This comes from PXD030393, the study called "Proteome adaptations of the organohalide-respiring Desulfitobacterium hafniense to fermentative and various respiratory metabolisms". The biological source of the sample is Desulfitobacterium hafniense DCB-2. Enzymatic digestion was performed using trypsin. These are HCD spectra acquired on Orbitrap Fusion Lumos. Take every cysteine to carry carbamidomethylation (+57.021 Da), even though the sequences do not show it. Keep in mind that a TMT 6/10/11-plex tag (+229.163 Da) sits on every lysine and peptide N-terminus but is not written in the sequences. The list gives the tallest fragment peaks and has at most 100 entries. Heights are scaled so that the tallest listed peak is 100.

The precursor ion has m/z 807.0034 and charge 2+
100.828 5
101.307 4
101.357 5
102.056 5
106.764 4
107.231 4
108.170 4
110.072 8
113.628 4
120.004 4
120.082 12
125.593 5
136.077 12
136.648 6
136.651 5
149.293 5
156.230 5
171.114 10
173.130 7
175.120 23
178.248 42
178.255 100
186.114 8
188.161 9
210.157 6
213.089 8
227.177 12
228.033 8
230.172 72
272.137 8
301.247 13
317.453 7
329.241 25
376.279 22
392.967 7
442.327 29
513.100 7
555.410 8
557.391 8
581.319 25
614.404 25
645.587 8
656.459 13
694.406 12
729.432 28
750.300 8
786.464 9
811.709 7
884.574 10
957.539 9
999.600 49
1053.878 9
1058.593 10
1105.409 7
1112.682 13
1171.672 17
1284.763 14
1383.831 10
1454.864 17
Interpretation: VLLTLDDIIVNR
Conf.: firm, 99%
Chemical formula: C70[13C]4H130N17[15N]O21
Error: +9.9 ppm
Intensity explained: 44%
Cleavages seen: 8 of 11
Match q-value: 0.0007
Source protein: ATPase (Dhaf_4768, B8FZ11)
Location: 377-388
Protein's organism: Desulfitobacterium hafniense
Precursor neutral mass: 1611.992 Da
Peak identities: 175.120: y1 | 230.172: tag ion | 272.137: y2-NH3 | 301.247: a1 | 329.241: b1 | 442.327: b2 | 555.410: b3 | 614.404: y5 | 656.459: b4 | 729.432: y6 | 884.574: b6 | 957.539: y8 | 999.600: b7 | 1058.593: y9 | 1112.682: b8 | 1171.672: y10 | 1284.763: y11